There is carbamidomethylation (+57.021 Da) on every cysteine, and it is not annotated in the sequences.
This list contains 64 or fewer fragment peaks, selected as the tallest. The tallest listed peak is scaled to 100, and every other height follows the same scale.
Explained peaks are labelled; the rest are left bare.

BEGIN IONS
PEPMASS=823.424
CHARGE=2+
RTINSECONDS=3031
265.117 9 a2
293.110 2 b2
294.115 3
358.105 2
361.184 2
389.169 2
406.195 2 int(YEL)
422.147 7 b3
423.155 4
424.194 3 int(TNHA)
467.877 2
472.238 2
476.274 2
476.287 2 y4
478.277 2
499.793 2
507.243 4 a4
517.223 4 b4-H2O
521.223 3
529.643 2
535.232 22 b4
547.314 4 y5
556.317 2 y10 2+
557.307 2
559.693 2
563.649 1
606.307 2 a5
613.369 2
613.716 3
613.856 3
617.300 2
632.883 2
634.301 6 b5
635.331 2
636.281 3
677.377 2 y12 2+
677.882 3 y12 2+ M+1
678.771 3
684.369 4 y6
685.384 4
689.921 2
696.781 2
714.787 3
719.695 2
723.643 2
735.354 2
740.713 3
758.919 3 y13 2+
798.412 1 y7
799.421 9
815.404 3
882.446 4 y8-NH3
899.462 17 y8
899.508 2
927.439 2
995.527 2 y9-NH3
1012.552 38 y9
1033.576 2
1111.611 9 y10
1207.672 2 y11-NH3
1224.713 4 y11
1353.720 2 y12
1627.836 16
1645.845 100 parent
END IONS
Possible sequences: {"EYELVLTNHASLTR": "99%"}
Modifications: none
Molecular formula: C72H116N20O24
Theoretical neutral mass: 1644.8471 Da
Bond coverage: 10 of 13
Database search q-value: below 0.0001
Precursor neutral mass: 1644.833 Da
Order not shown by the fragments: S11-R14

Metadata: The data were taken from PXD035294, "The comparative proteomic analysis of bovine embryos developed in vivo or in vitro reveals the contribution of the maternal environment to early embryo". The sample originates from Bos taurus. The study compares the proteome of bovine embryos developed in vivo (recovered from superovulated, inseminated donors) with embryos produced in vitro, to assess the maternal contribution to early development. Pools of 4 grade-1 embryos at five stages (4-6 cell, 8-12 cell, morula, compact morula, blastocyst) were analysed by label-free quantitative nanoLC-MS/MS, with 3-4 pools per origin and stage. Recorded for this sample: material: pool of 4 embryos; time: 4-6 cell stage. Proteolysis: trypsin. Measured on timsTOF.